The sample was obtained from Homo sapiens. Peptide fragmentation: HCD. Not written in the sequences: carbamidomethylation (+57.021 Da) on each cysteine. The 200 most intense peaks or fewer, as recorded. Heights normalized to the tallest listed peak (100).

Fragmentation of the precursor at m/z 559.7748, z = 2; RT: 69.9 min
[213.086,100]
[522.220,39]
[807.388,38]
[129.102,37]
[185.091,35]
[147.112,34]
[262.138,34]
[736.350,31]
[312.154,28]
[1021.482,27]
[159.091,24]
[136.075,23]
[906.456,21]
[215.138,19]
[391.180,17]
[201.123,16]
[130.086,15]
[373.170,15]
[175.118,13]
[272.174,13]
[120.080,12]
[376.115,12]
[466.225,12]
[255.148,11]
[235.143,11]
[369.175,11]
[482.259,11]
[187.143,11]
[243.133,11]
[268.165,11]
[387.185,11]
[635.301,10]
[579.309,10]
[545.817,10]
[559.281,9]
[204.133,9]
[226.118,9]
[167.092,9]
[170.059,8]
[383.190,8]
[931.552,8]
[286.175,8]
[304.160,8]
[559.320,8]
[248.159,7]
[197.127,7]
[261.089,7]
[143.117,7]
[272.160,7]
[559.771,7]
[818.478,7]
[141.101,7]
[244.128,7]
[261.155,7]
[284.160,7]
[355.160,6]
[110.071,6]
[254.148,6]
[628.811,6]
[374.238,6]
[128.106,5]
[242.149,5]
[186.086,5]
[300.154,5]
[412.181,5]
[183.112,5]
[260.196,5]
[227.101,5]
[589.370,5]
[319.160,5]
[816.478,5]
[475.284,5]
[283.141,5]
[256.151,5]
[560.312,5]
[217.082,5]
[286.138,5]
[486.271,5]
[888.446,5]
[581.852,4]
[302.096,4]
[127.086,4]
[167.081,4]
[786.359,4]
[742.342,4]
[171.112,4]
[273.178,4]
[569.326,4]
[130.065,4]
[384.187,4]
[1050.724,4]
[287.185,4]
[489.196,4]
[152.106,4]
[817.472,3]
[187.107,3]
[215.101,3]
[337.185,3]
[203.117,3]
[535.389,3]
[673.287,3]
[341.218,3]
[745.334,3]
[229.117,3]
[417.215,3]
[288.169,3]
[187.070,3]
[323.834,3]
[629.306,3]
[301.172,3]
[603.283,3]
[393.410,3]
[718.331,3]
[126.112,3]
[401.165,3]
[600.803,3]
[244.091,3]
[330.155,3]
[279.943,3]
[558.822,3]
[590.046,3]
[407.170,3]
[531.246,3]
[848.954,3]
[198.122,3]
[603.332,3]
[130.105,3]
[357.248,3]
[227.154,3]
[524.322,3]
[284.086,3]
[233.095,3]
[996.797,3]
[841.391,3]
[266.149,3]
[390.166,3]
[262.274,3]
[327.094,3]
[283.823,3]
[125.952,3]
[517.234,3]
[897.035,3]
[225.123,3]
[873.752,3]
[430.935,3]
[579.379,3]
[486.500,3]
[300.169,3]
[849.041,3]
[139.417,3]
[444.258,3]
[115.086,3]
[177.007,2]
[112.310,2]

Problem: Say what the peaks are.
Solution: y1-H2O (129.102), y1-NH3 (130.086), y1-H2O M+1 (130.105), internal VA-CO (143.117), y1 (147.112), internal VA (171.112), a2 (185.091), internal DV-CO (187.107), internal TI-CO (187.143), internal TI-H2O (197.127), b2 (213.086), internal DV (215.101), internal TI (215.138), internal ME-CO (233.095), y2-H2O (244.128), internal VAT-H2O (254.148), internal ME (261.089), y2 (262.138), internal ATI-H2O (268.165), internal VAT (272.160), a3 (284.160), internal DVA (286.138), internal ATI (286.175), b3 (312.154), y3-H2O (373.170), internal MED (376.115), b4 (383.190), internal DVAT (387.185), y3 (391.180), internal ATIM (417.215), b5-H2O (466.225), internal IMED (489.196), y4 (522.220), precursor²⁺ (559.771), b6-H2O (579.309), y5 (635.301), y6 (736.350), y7 (807.388), y8-H2O (888.446), y8 (906.456), y9 (1021.482)

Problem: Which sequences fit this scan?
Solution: PDVATIMEDK (firm)

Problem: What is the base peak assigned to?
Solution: At m/z 213.086: b2, corresponding to the first 2 residues (PD), charge 1+.

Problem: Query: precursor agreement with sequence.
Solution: That is an error of +2.3 ppm, since the calculated m/z is 559.7735.